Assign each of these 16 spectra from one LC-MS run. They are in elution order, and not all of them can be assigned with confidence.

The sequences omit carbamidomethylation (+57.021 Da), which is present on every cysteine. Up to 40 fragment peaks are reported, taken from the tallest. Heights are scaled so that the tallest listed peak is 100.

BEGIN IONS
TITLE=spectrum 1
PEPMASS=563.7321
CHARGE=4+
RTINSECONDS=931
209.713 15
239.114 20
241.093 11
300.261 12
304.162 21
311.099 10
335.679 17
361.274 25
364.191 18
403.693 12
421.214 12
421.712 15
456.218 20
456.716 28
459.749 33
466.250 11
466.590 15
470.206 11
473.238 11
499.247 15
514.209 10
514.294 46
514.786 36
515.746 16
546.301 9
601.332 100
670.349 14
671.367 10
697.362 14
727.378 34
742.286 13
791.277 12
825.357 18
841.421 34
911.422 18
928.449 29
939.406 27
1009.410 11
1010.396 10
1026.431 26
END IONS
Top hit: THHCS[Phospho]EEK[Label:2H(4)]EDEDYM[Oxidation]PIK[Label:2H(4)] 40%
Explained peaks: [(239.114, "b2"), (361.274, "y3"), (671.367, "y5"), (742.286, "b12-H3PO4++"), (791.277, "b12++")]

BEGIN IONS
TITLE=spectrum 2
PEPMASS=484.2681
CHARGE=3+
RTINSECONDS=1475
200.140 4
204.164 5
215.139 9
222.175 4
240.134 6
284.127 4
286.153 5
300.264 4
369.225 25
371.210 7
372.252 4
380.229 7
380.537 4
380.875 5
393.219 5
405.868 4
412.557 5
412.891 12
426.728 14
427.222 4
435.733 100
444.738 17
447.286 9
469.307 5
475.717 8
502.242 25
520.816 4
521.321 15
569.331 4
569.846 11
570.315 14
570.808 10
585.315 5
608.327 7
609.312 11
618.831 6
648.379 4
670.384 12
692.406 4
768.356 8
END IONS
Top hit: ITPPAAK[Label:2H(4)]PGS[Phospho]PQAK[Label:2H(4)] 85%
PTMs: a SILAC label on K7, phosphorylation on S10 and a SILAC label on K14 | Molecular formula: C61H96[2H]8N17O21P | Monoisotopic mass: 1449.7832 Da | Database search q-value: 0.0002
Explained peaks: [(204.164, "y2-H2O"), (215.139, "b2"), (222.175, "y2"), (240.134, "int. PAA"), (372.252, "int. PAAK[Label:2H(4)]"), (380.537, "y11+++"), (380.875, "y11+++ 13C"), (412.891, "y12+++"), (447.286, "y4"), (469.307, "int. PPAAK[Label:2H(4)]"), (521.321, "y11-H3PO4++"), (569.846, "y12-H3PO4++"), (618.831, "y12++"), (670.384, "y7-H3PO4"), (768.356, "y7")]

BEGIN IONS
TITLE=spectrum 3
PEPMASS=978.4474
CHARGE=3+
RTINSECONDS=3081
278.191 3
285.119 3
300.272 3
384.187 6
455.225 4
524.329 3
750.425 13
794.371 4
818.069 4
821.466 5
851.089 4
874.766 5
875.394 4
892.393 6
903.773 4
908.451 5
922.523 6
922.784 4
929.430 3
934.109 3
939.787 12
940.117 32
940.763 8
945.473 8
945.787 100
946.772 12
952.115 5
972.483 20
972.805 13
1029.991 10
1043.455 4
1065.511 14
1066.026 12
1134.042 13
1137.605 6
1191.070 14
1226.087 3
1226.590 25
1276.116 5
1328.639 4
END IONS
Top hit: S[Phospho]GSAVANHADQGR[Label:13C(6)]ENSENTTAPEVFPR[Label:13C(6)] 60%; SGS[Phospho]AVANHADQGR[Label:13C(6)]ENSENTTAPEVFPR[Label:13C(6)] 35%
Explained peaks (best match): [(278.191, "y2"), (285.119, "b4-H3PO4"), (384.187, "b5-H3PO4"), (455.225, "b6-H3PO4"), (524.329, "y4"), (750.425, "y6"), (821.466, "y7"), (874.766, "y24+++"), (892.393, "b10-H3PO4"), (903.773, "y25+++"), (908.451, "y16++"), (922.523, "y8"), (922.784, "y26+++"), (945.787, "parent-H3PO4+++"), (972.483, "y17++"), (1029.991, "y18++"), (1043.455, "b21-H3PO4++"), (1065.511, "y19++"), (1134.042, "y20++"), (1137.605, "y10"), (1191.070, "y21++"), (1226.590, "y22++"), (1276.116, "y23++")]

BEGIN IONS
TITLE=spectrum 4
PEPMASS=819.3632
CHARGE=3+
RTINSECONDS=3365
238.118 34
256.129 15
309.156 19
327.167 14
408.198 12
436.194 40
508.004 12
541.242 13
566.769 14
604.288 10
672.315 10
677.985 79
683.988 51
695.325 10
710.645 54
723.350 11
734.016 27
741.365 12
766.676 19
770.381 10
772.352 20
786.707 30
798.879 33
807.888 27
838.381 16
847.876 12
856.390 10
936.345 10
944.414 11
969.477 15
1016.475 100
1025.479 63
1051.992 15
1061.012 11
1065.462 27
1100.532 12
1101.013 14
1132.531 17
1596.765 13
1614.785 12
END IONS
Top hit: ASPAPGS[Phospho]GHPEGPGAHLDMNSLDR[Label:13C(6)] 90%
PTMs: phosphorylation on S7 and a heavy SILAC label on R24 | Molecular formula: C92[13C]6H153N32O38PS | Monoisotopic mass: 2455.0683 Da
Explained peaks: [(238.118, "b3-H2O"), (256.129, "b3"), (309.156, "b4-H2O"), (327.167, "b4"), (695.325, "b16-H3PO4++"), (723.350, "y6-H2O"), (741.365, "y6"), (766.676, "y22+++"), (786.707, "parent-H3PO4+++"), (798.879, "y15-H2O++"), (807.888, "y15++"), (838.381, "y7-H2O"), (856.390, "y7"), (969.477, "y8"), (1016.475, "y20-H3PO4++"), (1051.992, "y21-H3PO4++"), (1065.462, "y20++"), (1596.765, "y15-H2O")]

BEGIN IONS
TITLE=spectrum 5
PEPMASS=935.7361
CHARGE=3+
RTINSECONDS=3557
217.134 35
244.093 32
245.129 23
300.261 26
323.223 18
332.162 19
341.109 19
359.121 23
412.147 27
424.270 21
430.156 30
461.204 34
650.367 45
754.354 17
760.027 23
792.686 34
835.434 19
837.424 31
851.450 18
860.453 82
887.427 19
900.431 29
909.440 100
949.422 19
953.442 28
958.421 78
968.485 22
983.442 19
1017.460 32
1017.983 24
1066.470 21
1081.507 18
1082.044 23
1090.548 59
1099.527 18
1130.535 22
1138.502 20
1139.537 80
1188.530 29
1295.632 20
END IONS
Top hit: GEGDAPFSEPGTTSTQR[Label:13C(6)]PS[Phospho]S[Phospho]PETATK[Label:2H(4)] 50%; GEGDAPFSEPGTTS[Phospho]TQR[Label:13C(6)]PSS[Phospho]PETATK[Label:2H(4)] 10%; GEGDAPFSEPGTT[Phospho]STQR[Label:13C(6)]PSS[Phospho]PETATK[Label:2H(4)] 5%; GEGDAPFSEPGT[Phospho]TSTQR[Label:13C(6)]PSS[Phospho]PETATK[Label:2H(4)] 5%
Explained peaks (best match): [(217.134, "int. PF-CO"), (244.093, "b3"), (245.129, "int. PF"), (323.223, "y3"), (332.162, "int. PFS"), (341.109, "b4-H2O"), (359.121, "b4"), (412.147, "b5-H2O"), (424.270, "y4"), (430.156, "b5"), (461.204, "int. PFSE"), (650.367, "y6"), (909.440, "y17-H3PO4++"), (949.422, "y17-H2O++"), (958.421, "y17++"), (983.442, "y9-H3PO4"), (1066.470, "y19++"), (1139.537, "y21-H3PO4++"), (1188.530, "y21++")]

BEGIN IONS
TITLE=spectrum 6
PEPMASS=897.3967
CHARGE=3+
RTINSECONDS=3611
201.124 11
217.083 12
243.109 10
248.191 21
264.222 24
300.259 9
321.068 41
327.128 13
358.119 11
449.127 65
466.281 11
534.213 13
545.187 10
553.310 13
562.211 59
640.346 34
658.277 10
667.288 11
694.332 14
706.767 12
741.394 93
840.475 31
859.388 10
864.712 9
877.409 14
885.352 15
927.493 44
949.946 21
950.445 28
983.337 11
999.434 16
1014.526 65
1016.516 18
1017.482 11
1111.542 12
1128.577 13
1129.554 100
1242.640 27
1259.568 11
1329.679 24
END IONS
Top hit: CCQLK[Label:2H(4)]PGGDS[Phospho]SSSLDSSVTSSSDIK[Label:2H(4)] 50%; CCQLK[Label:2H(4)]PGGDSS[Phospho]SSLDSSVTSSSDIK[Label:2H(4)] 30%; CCQLK[Label:2H(4)]PGGDSSS[Phospho]SLDSSVTSSSDIK[Label:2H(4)] 15%
Explained peaks (best match): [(201.124, "int. SL"), (264.222, "y2"), (321.068, "b2"), (327.128, "int. PGGD"), (449.127, "b3"), (466.281, "y4"), (534.213, "a4"), (545.187, "b4-NH3"), (553.310, "y5"), (562.211, "b4"), (640.346, "y6"), (694.332, "b5"), (741.394, "y7"), (927.493, "y9"), (949.946, "y20-H3PO4++"), (950.445, "y20-H3PO4++ 13C"), (1014.526, "y10"), (1111.542, "y11-H2O"), (1129.554, "y11"), (1242.640, "y12"), (1329.679, "y13")]

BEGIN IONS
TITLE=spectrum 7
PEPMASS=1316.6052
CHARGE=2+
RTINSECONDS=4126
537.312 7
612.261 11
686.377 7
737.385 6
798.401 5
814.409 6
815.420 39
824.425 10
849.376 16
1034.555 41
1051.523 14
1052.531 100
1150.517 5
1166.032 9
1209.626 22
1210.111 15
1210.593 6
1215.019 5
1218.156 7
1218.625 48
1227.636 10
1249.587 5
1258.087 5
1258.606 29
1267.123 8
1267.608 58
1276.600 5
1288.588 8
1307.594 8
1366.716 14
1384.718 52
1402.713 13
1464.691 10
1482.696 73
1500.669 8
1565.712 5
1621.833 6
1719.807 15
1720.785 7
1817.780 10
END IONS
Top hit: K[Label:2H(4)]APAGQEEPGT[Phospho]PPSS[Phospho]PLSAEQLDR[Label:13C(6)] 85%; K[Label:2H(4)]APAGQEEPGT[Phospho]PPS[Phospho]SPLSAEQLDR[Label:13C(6)] 5%
PTMs: a SILAC label on K1, phosphorylation on T11, phosphorylation on S15 and a heavy SILAC label on R24 | Molecular formula: C98[13C]6H166[2H]4N30O45P2 | Monoisotopic mass: 2631.1864 Da | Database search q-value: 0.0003
Explained peaks (best match): [(537.312, "y4"), (612.261, "int. PAGQEE"), (686.377, "b7"), (737.385, "y6"), (798.401, "b8-NH3"), (815.420, "b8"), (824.425, "y7"), (1034.555, "y9"), (1052.531, "b11-H3PO4"), (1150.517, "b11"), (1166.032, "y22-H3PO4++"), (1215.019, "y22++"), (1267.608, "parent-H3PO4++"), (1288.588, "y11"), (1307.594, "parent-H2O++"), (1384.718, "y13-H3PO4"), (1464.691, "y13-H2O"), (1482.696, "y13"), (1500.669, "b15-H3PO4"), (1565.712, "y14-H3PO4"), (1719.807, "y16-H3PO4"), (1817.780, "y16")]

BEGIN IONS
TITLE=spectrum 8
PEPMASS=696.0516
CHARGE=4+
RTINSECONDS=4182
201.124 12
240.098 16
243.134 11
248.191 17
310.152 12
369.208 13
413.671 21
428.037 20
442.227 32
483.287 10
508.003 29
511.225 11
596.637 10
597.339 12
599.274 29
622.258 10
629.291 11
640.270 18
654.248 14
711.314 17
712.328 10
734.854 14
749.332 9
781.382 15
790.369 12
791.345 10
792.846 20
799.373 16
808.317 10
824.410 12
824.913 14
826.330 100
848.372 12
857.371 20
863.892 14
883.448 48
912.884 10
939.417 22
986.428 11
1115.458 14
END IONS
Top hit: TAHNSEADLEESFNEHELEPSS[Phospho]PK[Label:2H(4)] 70%; TAHNSEADLEESFNEHELEPS[Phospho]SPK[Label:2H(4)] 15%
Explained peaks (best match): [(243.134, "int. LE"), (248.191, "y2"), (310.152, "b3"), (413.671, "b8++"), (511.225, "b5"), (599.274, "y5"), (622.258, "b6-H2O"), (640.270, "b6"), (749.332, "y12++"), (792.846, "y13++"), (808.317, "b8-H2O"), (826.330, "b8"), (848.372, "y14-H2O++"), (857.371, "y14++"), (912.884, "y15-H2O++"), (939.417, "b9")]

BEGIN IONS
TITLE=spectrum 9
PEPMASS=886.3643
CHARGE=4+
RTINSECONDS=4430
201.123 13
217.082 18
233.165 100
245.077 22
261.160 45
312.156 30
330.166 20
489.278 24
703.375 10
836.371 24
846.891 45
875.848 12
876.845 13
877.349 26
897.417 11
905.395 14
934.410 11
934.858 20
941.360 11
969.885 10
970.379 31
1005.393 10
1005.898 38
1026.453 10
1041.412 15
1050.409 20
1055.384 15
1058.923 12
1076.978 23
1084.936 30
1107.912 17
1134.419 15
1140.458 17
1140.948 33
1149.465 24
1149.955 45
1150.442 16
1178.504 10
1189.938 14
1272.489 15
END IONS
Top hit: DELT[Phospho]DLDQS[Phospho]NVTEETPEGEEHHPVADTENK[Label:2H(4)] 55%
Explained peaks: [(217.082, "a2"), (245.077, "b2"), (330.166, "a3"), (846.891, "y15++"), (897.417, "y16++"), (1026.453, "y18++"), (1050.409, "b27+++"), (1076.978, "y19++")]

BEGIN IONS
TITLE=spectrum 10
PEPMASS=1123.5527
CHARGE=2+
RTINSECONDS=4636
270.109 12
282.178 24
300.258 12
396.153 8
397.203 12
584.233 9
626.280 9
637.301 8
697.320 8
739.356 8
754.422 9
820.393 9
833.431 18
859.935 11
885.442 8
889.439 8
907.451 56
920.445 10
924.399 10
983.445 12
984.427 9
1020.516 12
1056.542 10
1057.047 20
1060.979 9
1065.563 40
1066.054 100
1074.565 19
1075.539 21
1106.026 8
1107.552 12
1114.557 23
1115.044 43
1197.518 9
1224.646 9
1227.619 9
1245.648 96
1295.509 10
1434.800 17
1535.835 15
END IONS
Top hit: QNS[Phospho]TSLTGK[Label:2H(4)]PGALPANLDDMK[Label:2H(4)] 35%; QNST[Phospho]SLTGK[Label:2H(4)]PGALPANLDDMK[Label:2H(4)] 30%; QNSTS[Phospho]LTGK[Label:2H(4)]PGALPANLDDMK[Label:2H(4)] 25%
Explained peaks (best match): [(282.178, "y2"), (397.203, "y3"), (626.280, "int. PANLDD"), (739.356, "y6"), (889.439, "y8-H2O"), (907.451, "y8"), (983.445, "b9-H2O"), (984.427, "b9-NH3"), (1020.516, "y9"), (1074.565, "parent-H3PO4++"), (1114.557, "parent-H2O++"), (1115.044, "parent-NH3++"), (1227.619, "y12-H2O"), (1245.648, "y12"), (1434.800, "y14"), (1535.835, "y15")]

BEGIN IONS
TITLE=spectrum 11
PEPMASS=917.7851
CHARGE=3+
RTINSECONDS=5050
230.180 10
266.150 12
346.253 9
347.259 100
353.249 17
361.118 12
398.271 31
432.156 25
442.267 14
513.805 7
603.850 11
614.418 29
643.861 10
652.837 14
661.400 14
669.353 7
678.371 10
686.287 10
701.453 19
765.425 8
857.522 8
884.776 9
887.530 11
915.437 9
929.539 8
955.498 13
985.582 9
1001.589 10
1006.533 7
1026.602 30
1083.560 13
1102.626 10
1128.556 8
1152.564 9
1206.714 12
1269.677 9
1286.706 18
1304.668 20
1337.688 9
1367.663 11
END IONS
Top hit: K[Label:2H(4)]PPAPPS[Phospho]PVQSQS[Phospho]PSTNWSPAVPVK[Label:2H(4)] 80%; K[Label:2H(4)]PPAPPS[Phospho]PVQS[Phospho]QSPSTNWSPAVPVK[Label:2H(4)] 15%
Explained peaks (best match): [(230.180, "b2"), (266.150, "int. PPA"), (347.259, "y3"), (398.271, "b4"), (614.418, "y6"), (643.861, "y12++"), (661.400, "b7-H3PO4"), (678.371, "y13-H3PO4++"), (701.453, "y7"), (857.522, "b9-H3PO4"), (887.530, "y8"), (955.498, "b9"), (985.582, "b10-H3PO4"), (1001.589, "y9"), (1083.560, "b10"), (1102.626, "y10"), (1128.556, "y21-H3PO4++"), (1152.564, "b11-H2O"), (1269.677, "y12-NH3"), (1286.706, "y12"), (1367.663, "b13-H3PO4")]

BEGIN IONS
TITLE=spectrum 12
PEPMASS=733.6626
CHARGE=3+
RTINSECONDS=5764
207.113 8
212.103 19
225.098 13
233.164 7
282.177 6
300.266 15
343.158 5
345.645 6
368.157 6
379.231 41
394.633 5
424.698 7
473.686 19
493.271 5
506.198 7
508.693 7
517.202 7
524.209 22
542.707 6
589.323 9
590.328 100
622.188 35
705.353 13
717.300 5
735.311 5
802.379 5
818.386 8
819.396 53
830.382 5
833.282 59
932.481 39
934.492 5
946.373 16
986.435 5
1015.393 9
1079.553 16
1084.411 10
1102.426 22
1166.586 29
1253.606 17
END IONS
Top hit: SHS[Phospho]TEPNLSSFLNDPNPMK[Label:2H(4)] 75%; SHST[Phospho]EPNLSSFLNDPNPMK[Label:2H(4)] 20%
Explained peaks (best match): [(212.103, "int. PN"), (225.098, "b2"), (282.177, "y2"), (368.157, "b7-H3PO4++"), (379.231, "y3"), (424.698, "b8-H3PO4++"), (473.686, "b8++"), (493.271, "y4"), (508.693, "b9-NH3++"), (517.202, "b9++"), (524.209, "b5-H3PO4"), (590.328, "y5"), (622.188, "b5"), (705.353, "y6"), (735.311, "b7-H3PO4"), (802.379, "y7-NH3"), (819.396, "y7"), (833.282, "b7"), (932.481, "y8"), (946.373, "b8"), (1015.393, "b9-H2O"), (1079.553, "y9"), (1102.426, "b10-H2O"), (1166.586, "y10"), (1253.606, "y11")]

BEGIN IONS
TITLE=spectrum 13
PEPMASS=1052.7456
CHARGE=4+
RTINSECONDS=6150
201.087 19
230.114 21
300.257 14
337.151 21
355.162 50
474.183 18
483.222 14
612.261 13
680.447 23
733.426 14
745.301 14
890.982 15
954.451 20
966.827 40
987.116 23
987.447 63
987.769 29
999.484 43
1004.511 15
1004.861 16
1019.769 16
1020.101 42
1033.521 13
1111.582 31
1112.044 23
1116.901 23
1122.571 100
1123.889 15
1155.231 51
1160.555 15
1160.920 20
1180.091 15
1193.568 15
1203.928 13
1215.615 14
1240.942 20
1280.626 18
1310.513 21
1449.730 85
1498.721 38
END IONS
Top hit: EAATQEDPEQLPELEAHGVSES[Phospho]EGEER[Label:13C(6)]PVAEEEILLR[Label:13C(6)] 45%; EAATQEDPEQLPELEAHGVS[Phospho]ESEGEER[Label:13C(6)]PVAEEEILLR[Label:13C(6)] 45%
Explained peaks (best match): [(201.087, "b2"), (230.114, "int. TQ"), (355.162, "b4-H2O"), (474.183, "int. TQED"), (483.222, "b5-H2O"), (612.261, "b6-H2O"), (733.426, "y12++"), (745.301, "b7"), (890.982, "y15++"), (999.484, "y26+++"), (1033.521, "y18-H3PO4++"), (1111.582, "y20-H3PO4++"), (1155.231, "y30+++"), (1160.555, "y20++"), (1193.568, "y31+++"), (1215.615, "y22-H3PO4++"), (1449.730, "y26-H3PO4++"), (1498.721, "y26++")]

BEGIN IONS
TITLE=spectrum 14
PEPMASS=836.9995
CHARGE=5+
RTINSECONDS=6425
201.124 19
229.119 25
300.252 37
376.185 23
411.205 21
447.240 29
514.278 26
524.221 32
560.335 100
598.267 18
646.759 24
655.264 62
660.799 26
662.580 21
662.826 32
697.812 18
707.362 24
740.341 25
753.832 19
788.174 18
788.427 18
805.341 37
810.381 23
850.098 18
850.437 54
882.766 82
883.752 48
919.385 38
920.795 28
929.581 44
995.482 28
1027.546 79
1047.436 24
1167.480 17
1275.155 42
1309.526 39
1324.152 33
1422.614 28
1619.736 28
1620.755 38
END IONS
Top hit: TR[Label:13C(6)]GGS[Phospho]PYNQFDIIPGDTLGGHTGPAGDSWLPAK[Label:2H(4)]S[Phospho]PPTNK[Label:2H(4)] 85%
PTMs: a heavy SILAC label on R2, phosphorylation on S5, a SILAC label on K33, phosphorylation on S34 and a SILAC label on K39 | Molecular formula: C171[13C]6H262[2H]8N50O63P2 | Monoisotopic mass: 4179.9639 Da
Explained peaks: [(201.124, "int. DI-CO"), (229.119, "int. DI"), (376.185, "int. FDI"), (411.205, "b8-H3PO4++"), (447.240, "b5-H3PO4"), (514.278, "y9++"), (524.221, "b9++"), (560.335, "y5"), (646.759, "b11-NH3++"), (655.264, "b11++"), (662.826, "b12-H3PO4++"), (707.362, "y12++"), (805.341, "b7"), (882.766, "y26+++"), (919.385, "b8"), (929.581, "y9-H3PO4"), (1027.546, "y9"), (1047.436, "b9"), (1309.526, "b11"), (1422.614, "b12")]

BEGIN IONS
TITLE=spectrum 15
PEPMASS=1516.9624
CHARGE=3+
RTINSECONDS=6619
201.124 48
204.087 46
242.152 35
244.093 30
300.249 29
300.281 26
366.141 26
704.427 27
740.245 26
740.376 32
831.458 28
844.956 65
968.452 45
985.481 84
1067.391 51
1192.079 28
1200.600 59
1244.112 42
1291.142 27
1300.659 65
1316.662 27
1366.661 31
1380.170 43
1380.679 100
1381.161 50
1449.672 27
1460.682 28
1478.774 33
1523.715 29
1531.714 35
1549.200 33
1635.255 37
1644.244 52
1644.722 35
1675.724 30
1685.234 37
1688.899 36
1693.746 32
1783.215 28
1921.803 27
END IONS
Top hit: SLLQENNWPPHR[Label:13C(6)]PIPEYGTYSLCSSQS[Phospho]SS[Phospho]PTEM[Oxidation]DENES 10%; SLLQENNWPPHR[Label:13C(6)]PIPEYGTYSLCS[Phospho]SQSSS[Phospho]PTEM[Oxidation]DENES 10%; SLLQENNWPPHR[Label:13C(6)]PIPEYGTYSLCSS[Phospho]QSSS[Phospho]PTEM[Oxidation]DENES 5%; SLLQENNWPPHR[Label:13C(6)]PIPEYGTYSLCSSQSS[Phospho]S[Phospho]PTEM[Oxidation]DENES 5%
Explained peaks (best match): [(201.124, "b2"), (740.245, "y6"), (844.956, "b14++"), (968.452, "b8-NH3"), (985.481, "b8"), (1067.391, "y9"), (1291.142, "b22-H2O++"), (1316.662, "b11"), (1380.170, "b23++"), (1380.679, "b23++ 13C"), (1478.774, "b12"), (1688.899, "b14")]

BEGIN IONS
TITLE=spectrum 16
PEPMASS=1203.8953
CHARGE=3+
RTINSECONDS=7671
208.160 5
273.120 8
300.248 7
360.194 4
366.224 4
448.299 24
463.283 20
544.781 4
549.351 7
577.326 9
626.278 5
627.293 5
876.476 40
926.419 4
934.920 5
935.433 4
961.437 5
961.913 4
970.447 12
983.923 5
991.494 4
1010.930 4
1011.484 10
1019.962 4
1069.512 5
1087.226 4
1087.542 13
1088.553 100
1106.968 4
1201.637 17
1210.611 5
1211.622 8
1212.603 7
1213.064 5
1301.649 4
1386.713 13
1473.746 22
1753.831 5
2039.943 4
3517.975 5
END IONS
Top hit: YTLENK[Label:2H(4)]EEGS[Phospho]LSDTEADAVSGQLPDPTTNPSAGK[Label:2H(4)] 35%; YTLENK[Label:2H(4)]EEGSLS[Phospho]DTEADAVSGQLPDPTTNPSAGK[Label:2H(4)] 35%; YTLENK[Label:2H(4)]EEGSLSDT[Phospho]EADAVSGQLPDPTTNPSAGK[Label:2H(4)] 15%
Explained peaks (best match): [(208.160, "y2"), (273.120, "int. SGQ"), (360.194, "b3-H2O"), (366.224, "y4"), (463.283, "y5"), (544.781, "y11++"), (577.326, "y6"), (626.278, "int. PDPTTN"), (876.476, "y9"), (934.920, "b17-H3PO4++"), (970.447, "b18-H3PO4++"), (983.923, "b17++"), (991.494, "y10"), (1010.930, "b18-NH3++"), (1011.484, "b8"), (1019.962, "b19-H3PO4++"), (1088.553, "y11"), (1201.637, "y12"), (1386.713, "y14"), (1473.746, "y15"), (1753.831, "b16-H3PO4")]

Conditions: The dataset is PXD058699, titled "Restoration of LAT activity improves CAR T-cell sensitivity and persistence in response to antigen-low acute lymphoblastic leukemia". The sample was taken from Homo sapiens. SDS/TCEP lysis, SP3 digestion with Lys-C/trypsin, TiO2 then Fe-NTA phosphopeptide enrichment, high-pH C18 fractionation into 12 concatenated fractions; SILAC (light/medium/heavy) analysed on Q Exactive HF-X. The sample: strain: Jurkat (CD22BBz CAR clone) co-incubated with NALM6; material: cells; time: 15 min co-incubation; extract: phosphopeptides (TiO2 and Fe-NTA enrichment); fraction: high pH fraction 5. Proteins were cut into peptides with trypsin. Measured on Q Exactive HF-X (HCD).